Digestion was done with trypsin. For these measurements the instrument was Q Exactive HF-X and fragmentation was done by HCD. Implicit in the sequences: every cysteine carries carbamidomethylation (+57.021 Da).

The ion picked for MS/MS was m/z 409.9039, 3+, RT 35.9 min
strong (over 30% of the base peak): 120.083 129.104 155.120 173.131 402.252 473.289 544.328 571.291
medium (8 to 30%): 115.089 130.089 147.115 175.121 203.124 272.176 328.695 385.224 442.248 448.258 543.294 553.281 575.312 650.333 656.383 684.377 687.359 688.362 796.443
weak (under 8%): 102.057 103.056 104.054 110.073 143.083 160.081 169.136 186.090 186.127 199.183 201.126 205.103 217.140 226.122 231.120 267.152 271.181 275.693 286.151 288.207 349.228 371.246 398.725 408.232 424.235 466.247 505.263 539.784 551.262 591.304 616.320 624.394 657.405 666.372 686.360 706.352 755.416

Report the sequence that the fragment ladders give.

Precursor: m/z 409.9039; charge: 3+; neutral mass: 1226.690 Da.

y ions, from the C-terminus, starting at water plus a proton (19.018):
y1 175.121: +156.103 = R
y2 288.207: +113.086 = L/I
y3 402.252: +114.045 = N
y4 473.289: +71.037 = A
y5 544.328: +71.039 = A
Last y ion to whole peptide (MH+): 683.37 = a stretch that the mass alone does not identify

b ladder (N-terminus first), start = proton (1.007):
b ion 385.224: +384.217 = a stretch that the mass alone does not identify
b ion 442.248: +57.024 = G
b ion 571.291: +129.043 = E
b ion 684.377: +113.086 = L/I
b ion 755.416: +71.039 = A

Partial sequence: <gap 384.217>GELAANLR. Any L could be I.

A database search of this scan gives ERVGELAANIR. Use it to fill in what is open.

- ERV: calculated 384.212, observed 384.217
The whole peptide comes to 1226.673 Da, against 1226.690 measured.

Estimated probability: 99%
Peak labels:
- a1, 102.06
- y1, 175.12
- y2-NH3, 271.18
- y2, 288.21
- b3, 385.22
- y3, 402.25
- b4-H2O, 424.24
- b4, 442.25
- y4, 473.29
- a5, 543.29
- y5, 544.33
- b5-H2O, 553.28
- b5, 571.29
- a6, 656.38
- b6-H2O, 666.37
- b6, 684.38
- b7, 755.42